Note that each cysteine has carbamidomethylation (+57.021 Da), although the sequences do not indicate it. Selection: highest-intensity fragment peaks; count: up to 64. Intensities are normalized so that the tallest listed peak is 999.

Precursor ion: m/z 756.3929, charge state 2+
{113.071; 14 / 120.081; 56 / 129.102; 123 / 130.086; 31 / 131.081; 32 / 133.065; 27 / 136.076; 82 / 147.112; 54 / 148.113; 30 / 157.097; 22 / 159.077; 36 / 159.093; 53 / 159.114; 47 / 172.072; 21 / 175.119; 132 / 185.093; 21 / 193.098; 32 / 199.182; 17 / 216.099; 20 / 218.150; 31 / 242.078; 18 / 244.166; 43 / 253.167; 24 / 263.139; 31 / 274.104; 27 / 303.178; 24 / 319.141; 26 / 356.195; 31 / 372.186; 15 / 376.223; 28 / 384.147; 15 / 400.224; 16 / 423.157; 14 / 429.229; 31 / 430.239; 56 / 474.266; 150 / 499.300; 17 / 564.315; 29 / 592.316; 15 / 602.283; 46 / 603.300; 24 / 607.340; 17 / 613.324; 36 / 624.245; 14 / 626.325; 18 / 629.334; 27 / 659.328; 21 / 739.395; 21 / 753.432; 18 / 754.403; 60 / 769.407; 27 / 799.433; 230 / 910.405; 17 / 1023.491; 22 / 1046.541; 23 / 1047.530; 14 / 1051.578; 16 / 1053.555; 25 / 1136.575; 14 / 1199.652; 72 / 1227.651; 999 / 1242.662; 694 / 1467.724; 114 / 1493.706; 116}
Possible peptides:
- YVIIIGHNPDENK | likely
Assignments: y1-18 = 129.102 | y1-17 = 130.086 | imm. Y = 136.076 | y1 = 147.112 | b2 = 263.139 | y3-18 = 372.186 | b3 = 376.223 | y5 = 602.283 | b11^2 = 626.325 | y8 = 910.405 | y9 = 1023.491 | y10 = 1136.575

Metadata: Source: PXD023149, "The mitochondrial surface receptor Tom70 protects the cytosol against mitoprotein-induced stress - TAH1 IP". The sample derives from Saccharomyces cerevisiae. Sample details: material: cell lysate; extract: GFP-Trap immunoprecipitate. Protease: trypsin. What were the spectra measured on? Q Exactive HF. Charge deconvolution was applied to those fragments whose charge was readable.